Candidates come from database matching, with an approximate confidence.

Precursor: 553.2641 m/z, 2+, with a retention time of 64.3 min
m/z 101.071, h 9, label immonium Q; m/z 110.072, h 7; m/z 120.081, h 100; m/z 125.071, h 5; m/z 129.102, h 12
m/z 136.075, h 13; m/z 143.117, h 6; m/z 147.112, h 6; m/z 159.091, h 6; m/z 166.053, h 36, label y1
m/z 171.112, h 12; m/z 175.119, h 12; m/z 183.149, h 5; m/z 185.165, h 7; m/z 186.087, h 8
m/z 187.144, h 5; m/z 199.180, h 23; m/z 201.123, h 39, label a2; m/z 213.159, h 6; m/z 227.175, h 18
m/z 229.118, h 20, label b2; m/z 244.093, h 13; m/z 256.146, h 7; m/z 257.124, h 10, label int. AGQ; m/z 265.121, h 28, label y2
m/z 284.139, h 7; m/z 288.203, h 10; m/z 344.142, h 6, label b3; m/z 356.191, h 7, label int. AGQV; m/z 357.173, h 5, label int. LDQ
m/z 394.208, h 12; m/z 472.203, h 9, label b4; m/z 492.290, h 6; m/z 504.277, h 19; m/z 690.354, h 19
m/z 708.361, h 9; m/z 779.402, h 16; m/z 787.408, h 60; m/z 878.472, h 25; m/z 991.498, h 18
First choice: DLDQIAGQVM[+15.9949] (confidence 99%)
Mods: oxidation on M10
Theoretical neutral mass: 1104.5121 Da
Mass error: +1.4 ppm
Share of listed intensity explained: 26%
Bonds covered: 5 of 9
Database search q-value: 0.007
Order taken from the database: D1-L2, I5-Q8

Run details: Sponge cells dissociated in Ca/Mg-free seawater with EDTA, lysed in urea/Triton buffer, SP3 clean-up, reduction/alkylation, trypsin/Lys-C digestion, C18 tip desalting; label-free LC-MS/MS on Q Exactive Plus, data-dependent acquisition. Conditions of this sample: organism: Halichondria panicea; material: dissociated sponge cells. The protein sample was treated with trypsin for digestion. The instrument was Q Exactive Plus, and the fragmentation method was HCD.